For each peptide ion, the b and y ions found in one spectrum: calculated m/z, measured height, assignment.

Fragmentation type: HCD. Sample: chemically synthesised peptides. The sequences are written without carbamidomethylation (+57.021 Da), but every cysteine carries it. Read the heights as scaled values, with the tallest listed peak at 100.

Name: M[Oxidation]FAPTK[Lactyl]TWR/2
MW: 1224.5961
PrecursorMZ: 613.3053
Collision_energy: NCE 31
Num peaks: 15
175.119 10 y1
295.111 39 b2
331.685 1 y4++
361.198 2 y2
366.148 39 b3
382.208 1 y5++
430.735 12 y6++
433.210 1 b7++
462.246 6 y3
466.253 4 y7++
662.362 3 y4
763.410 8 y5
860.462 100 y6
931.500 31 y7
1078.568 4 y8

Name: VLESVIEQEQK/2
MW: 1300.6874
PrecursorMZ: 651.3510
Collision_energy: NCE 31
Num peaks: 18
147.113 57 y1
213.160 100 b2
275.171 13 y2
342.202 8 b3
387.703 1 y6++
404.214 12 y3
429.234 31 b4
437.237 7 y7++
528.303 4 b5
532.273 24 y4
601.817 2 y10++
661.315 41 y5
774.399 72 y6
873.468 12 y7
898.488 5 b8
960.500 60 y8
1089.542 51 y9
1202.626 8 y10

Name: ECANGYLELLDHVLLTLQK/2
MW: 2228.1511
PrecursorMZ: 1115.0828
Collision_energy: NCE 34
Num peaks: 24
147.113 38 y1
275.171 62 y2
290.081 75 b2
361.118 30 b3
388.255 56 y3
489.303 100 y4
532.182 17 b5
602.387 52 y5
695.245 16 b6
715.471 84 y6
808.329 11 b7
814.540 38 y7
951.599 68 y8
1066.625 56 y9
1179.710 50 y10
1292.794 36 y11
1415.626 28 b12
1421.836 72 y12
1514.694 25 b13
1534.920 54 y13
1627.778 15 b14
1697.984 22 y14
1740.863 15 b15
1755.005 14 y15

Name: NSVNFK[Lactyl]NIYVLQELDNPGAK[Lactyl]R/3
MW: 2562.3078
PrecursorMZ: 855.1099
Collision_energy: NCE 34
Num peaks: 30
175.119 28 y1
202.082 13 b2
300.677 16 y5++
301.151 15 b3
375.235 11 y2
381.693 2 b6++
415.194 6 b4
438.714 2 b7++
446.272 8 y3
495.256 7 b8++
503.294 17 y4
562.262 8 b5
576.788 5 b9++
600.346 100 y5
626.322 2 b10++
714.389 67 y6
762.378 7 b6
811.415 3 b13++
829.416 65 y7
876.421 14 b7
925.470 3 b15++
942.500 53 y8
989.505 27 b8
1071.543 47 y9
1152.568 11 b9
1199.601 34 y10
1251.637 5 b10
1312.686 22 y11
1411.754 6 y12
1574.817 5 y13